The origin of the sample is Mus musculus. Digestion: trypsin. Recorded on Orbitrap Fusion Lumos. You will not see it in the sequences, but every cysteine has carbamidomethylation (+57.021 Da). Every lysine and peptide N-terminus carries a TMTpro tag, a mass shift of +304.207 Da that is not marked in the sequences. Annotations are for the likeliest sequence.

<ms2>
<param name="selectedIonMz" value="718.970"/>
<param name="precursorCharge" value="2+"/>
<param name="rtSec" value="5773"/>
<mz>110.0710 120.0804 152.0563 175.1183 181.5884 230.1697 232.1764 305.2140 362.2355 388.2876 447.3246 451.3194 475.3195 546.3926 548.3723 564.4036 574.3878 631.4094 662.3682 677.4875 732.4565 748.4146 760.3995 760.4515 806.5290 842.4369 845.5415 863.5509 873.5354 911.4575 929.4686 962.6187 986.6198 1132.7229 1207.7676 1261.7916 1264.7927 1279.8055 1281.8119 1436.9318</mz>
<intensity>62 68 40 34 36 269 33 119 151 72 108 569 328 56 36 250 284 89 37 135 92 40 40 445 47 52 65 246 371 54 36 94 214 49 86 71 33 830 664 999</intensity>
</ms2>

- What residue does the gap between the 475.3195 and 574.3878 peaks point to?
  The observed gap, 99.0683, agrees with the residue mass of valine (V), 99.0684.

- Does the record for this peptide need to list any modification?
  Nope.

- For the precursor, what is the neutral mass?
  1435.925 Da, i.e. (m/z − 1.00728) × 2.

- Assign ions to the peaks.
  m/z 451.3194: y1
m/z 564.4036: y2
m/z 677.4875: y3
m/z 806.5290: y4
m/z 863.5509: y5
m/z 962.6187: y6
m/z 362.2355: b1
m/z 475.3195: b2
m/z 574.3878: b3
m/z 631.4094: b4
m/z 760.4515: b5
m/z 873.5354: b6
m/z 986.6198: b7
m/z 845.5415: y5-H2O
m/z 447.3246: a2
m/z 546.3926: a3
m/z 732.4565: a5
m/z 1436.9318: precursor
m/z 305.2140: intact tag

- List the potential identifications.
  1. GLVGEIIK, 99%

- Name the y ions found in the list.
  y1, y2, y3, y4, y5 and y6.

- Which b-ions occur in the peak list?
  b1, b2, b3, b4, b5, b6 and b7.